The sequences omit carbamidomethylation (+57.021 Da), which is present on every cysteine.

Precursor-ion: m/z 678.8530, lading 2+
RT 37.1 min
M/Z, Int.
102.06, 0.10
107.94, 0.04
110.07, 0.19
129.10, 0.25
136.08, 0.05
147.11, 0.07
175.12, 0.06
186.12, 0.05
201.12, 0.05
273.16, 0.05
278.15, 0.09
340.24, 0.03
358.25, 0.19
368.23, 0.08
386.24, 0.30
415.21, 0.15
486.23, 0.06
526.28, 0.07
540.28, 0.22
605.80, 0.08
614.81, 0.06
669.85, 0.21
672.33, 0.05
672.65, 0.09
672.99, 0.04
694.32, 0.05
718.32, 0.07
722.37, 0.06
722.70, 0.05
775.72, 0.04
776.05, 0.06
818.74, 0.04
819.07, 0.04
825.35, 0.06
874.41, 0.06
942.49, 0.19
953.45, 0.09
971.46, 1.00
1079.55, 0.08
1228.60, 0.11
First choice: KGSIPGVTSDHMK (prob. 0.99)
Modifications: none; Elemental formula: C57H97N17O19S; Monoisotopic mass: 1355.6867 Da; Cleavages seen: 9 of 12; Order not fixed by the main ion series: G6-V7, T8-D10
Annotation:
- 971.46: y9
- 386.24: b4
- 129.10: y1-H2O
- 540.28: b11²⁺
- 669.85: parent-H2O²⁺
- 942.49: b10
- 110.07: imm(H)
- 358.25: a4
- 415.21: y3
- 1228.60: y12
- 278.15: y2
- 953.45: y9-H2O
- 1079.55: b11
- 368.23: b4-H2O
- 605.80: b12²⁺
- 147.11: y1
- 718.32: y6
- 486.23: y9²⁺
- 614.81: y12²⁺
- 874.41: y8
- 186.12: b2
- 201.12: int(SI)
- 273.16: b3

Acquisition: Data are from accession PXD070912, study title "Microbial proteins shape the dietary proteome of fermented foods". Sample details: material: tempeh; extract: SDS lysate, S-Trap tryptic peptides. Protease for the digest: trypsin. The measurements used Orbitrap Exploris 480 as the mass spectrometer and HCD for fragmentation.